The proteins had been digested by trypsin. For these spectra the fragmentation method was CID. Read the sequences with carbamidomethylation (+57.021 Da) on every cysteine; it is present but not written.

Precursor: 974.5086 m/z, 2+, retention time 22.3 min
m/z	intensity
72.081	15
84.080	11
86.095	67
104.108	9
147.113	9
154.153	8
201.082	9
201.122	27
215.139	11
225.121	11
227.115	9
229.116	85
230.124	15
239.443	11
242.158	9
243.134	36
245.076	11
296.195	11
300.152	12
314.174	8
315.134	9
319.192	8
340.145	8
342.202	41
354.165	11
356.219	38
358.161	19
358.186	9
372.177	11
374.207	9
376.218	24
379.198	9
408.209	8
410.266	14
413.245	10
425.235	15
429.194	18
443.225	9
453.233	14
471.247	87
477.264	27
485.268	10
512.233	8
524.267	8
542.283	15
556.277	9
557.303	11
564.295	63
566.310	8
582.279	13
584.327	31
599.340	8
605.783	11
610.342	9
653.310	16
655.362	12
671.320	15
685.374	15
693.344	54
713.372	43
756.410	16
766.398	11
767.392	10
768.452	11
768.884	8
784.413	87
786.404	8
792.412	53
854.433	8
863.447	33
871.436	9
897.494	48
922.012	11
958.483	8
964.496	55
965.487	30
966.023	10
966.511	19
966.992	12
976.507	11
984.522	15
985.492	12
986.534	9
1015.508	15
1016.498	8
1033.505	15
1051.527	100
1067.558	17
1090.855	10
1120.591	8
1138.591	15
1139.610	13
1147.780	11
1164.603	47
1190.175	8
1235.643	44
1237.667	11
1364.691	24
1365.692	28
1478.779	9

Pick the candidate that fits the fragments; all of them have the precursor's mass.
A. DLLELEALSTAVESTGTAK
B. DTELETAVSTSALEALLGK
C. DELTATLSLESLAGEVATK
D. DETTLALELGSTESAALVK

A, namely DLLELEALSTAVESTGTAK. Matching the b and y ions to the spectrum gives 21 for A, 1 for B, 4 for C and 2 for D.

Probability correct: 0.99
Peaks accounted for:
| m/z | ion |
|---|---|
| 72.081 | immonium V |
| 84.080 | immonium K-NH3 |
| 86.095 | immonium L/I |
| 147.113 | y1 |
| 201.122 | a2 |
| 215.139 | LE-CO internal |
| 225.121 | LE-H2O internal |
| 229.116 | b2 |
| 243.134 | LE internal |
| 319.192 | y3 |
| 342.202 | b3 |
| 354.165 | ELE-H2O internal |
| 356.219 | LLE internal |
| 372.177 | ELE internal |
| 376.218 | y4 |
| 453.233 | b4-H2O |
| 471.247 | b4 |
| 477.264 | y5 |
| 564.295 | y6 |
| 566.310 | b5-H2O |
| 584.327 | b5 |
| 685.374 | a6 |
| 693.344 | y7 |
| 713.372 | b6 |
| 756.410 | a7 |
| 766.398 | b7-H2O |
| 784.413 | b7 |
| 792.412 | y8 |
| 863.447 | y9 |
| 897.494 | b8 |
| 964.496 | y10 |
| 965.487 | precursor-H2O(2+) |
| 966.511 | b9-H2O |
| 984.522 | b9 |
| 1033.505 | y11-H2O |
| 1051.527 | y11 |
| 1067.558 | b10-H2O |
| 1138.591 | b11-H2O |
| 1164.603 | y12 |
| 1235.643 | y13 |
| 1237.667 | b12-H2O |
| 1364.691 | y14 |
| 1365.692 | y14 isotope |